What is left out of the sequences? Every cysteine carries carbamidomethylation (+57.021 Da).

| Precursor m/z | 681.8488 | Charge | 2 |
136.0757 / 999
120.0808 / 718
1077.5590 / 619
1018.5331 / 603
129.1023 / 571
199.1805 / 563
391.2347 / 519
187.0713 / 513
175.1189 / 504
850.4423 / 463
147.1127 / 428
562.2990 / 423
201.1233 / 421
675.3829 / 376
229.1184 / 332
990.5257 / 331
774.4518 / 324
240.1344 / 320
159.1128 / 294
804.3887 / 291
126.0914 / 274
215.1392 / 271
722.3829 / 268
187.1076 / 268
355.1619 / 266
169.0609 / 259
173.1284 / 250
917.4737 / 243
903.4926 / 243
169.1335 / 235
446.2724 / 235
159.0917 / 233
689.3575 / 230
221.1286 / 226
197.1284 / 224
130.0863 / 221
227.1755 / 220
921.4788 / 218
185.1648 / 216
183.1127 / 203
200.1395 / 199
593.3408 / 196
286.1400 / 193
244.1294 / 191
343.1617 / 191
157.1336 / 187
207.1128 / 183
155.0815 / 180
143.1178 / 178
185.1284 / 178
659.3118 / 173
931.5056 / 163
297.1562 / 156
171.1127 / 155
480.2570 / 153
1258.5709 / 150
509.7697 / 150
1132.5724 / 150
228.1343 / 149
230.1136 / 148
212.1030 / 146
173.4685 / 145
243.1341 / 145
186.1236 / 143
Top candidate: EGVSSEVLGNPFK
Confidence in the match: firm
Monoisotopic mass: 1361.6827 Da; Intensity explained: 34%; Backbone bonds with an ion: 9 of 12; Precursor neutral mass: 1361.683 Da
Assignments: Imm-F = 120.0808, y10 = 1077.5590, y1-H2O = 129.1023, y3 = 391.2347, b2 = 187.0713, y1 = 147.1127, y5 = 562.2990, y6 = 675.3829, y9 = 990.5257, y7 = 774.4518, b4-H2O = 355.1619, b2-H2O = 169.0609, y8 = 903.4926, y1-NH3 = 130.0863, b3 = 286.1400, internal GVS = 244.1294

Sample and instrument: The sample: organism: mouse gut microbiome with Escherichia coli spike-in; material: feces peptides spiked with E. coli peptides; treatment: 13C-labeled E. coli peptide spike-in; dose: 2 atom% 13C. The proteins had been digested by trypsin. Acquisition: HCD on Orbitrap Fusion.